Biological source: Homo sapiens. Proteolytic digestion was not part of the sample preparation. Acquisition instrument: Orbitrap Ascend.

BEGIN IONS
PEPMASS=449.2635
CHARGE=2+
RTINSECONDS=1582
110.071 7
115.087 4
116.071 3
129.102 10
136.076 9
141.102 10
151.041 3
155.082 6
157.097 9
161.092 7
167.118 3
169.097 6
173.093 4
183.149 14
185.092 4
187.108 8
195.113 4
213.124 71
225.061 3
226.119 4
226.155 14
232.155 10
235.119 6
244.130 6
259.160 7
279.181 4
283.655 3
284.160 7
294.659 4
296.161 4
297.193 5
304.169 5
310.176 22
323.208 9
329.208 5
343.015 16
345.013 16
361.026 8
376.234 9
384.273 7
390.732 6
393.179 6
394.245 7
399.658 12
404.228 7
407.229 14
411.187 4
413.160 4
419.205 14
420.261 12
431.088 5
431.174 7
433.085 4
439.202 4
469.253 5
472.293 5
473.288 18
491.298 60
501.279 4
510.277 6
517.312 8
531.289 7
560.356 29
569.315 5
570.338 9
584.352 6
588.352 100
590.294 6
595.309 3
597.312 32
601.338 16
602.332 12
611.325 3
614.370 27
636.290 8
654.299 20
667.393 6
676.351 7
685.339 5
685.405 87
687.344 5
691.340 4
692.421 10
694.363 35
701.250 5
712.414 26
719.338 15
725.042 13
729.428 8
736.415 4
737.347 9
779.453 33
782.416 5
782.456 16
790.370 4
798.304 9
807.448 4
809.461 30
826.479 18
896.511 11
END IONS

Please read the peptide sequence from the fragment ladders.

A neutral mass of 896.512 Da follows from the precursor at m/z 449.2635 with charge 2+.

y series read C-terminus first; origin at water plus a proton (19.018):
y1 116.071: +97.053 = P
y2 213.124: +97.053 = P
y3 310.176: +97.052 = P
y4 407.229: +97.053 = P
y6 601.338: +194.109 = a gap consistent with P + P
y7 729.428: +128.090 = K
y8 826.479: +97.051 = P
Step from the last y ion to MH+: 71.04 = A

b-ion ladder, read starting at the N-terminus, from a single proton (1.007):
b2 169.097: +168.090 = a gap (could be A + P, in either order)
b3 297.193: +128.096 = K
b4 394.245: +97.052 = P
b5 491.298: +97.053 = P
b6 588.352: +97.054 = P
b7 685.405: +97.053 = P
b8 782.456: +97.051 = P
The last b ion falls 97.05 short of MH+ minus water, which corresponds to P

Assigned peptide APKPPPPPP, theoretical mass 896.512 Da.

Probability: 0.99
Interpreted peaks: 116.071: y1, 141.102: a2, 169.097: b2, 195.113: y2-18, 213.124: y2, 226.155: internal PK, 279.181: b3-18, 297.193: b3, 310.176: y3, 323.208: internal PKP, 376.234: b4-18, 394.245: b4, 407.229: y4, 420.261: internal PKPP, 473.288: b5-18, 491.298: b5, 517.312: internal PKPPP, 560.356: a6, 570.338: b6-18, 588.352: b6, 601.338: y6, 614.370: internal PKPPPP, 667.393: b7-18, 685.405: b7, 729.428: y7, 782.456: b8, 809.461: y8-17, 826.479: y8
Probably co-isolated: SPQRAGPLA/2 at m/z 448.75, with 185.092: b2, 469.253: b4, 584.352: y6, 597.312: b6, 694.363: b7, 712.414: y7, 807.448: b8